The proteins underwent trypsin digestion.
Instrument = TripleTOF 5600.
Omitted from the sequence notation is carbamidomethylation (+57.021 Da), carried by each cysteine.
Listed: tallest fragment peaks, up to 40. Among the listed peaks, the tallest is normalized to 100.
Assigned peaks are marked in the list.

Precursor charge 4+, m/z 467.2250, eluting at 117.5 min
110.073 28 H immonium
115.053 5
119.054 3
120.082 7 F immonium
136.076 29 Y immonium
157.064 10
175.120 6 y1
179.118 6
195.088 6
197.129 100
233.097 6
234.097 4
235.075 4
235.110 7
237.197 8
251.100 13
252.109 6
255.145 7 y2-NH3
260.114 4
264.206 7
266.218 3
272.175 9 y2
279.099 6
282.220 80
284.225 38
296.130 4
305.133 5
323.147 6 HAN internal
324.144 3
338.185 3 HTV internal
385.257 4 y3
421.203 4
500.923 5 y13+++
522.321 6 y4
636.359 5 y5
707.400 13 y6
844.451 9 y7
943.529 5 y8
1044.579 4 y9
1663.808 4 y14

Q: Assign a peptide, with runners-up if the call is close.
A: SDYDFGHTVHANHLPR, 90%

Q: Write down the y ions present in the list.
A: y1, y2, y3, y4, y5, y6, y7, y8, y9, y13 and y14.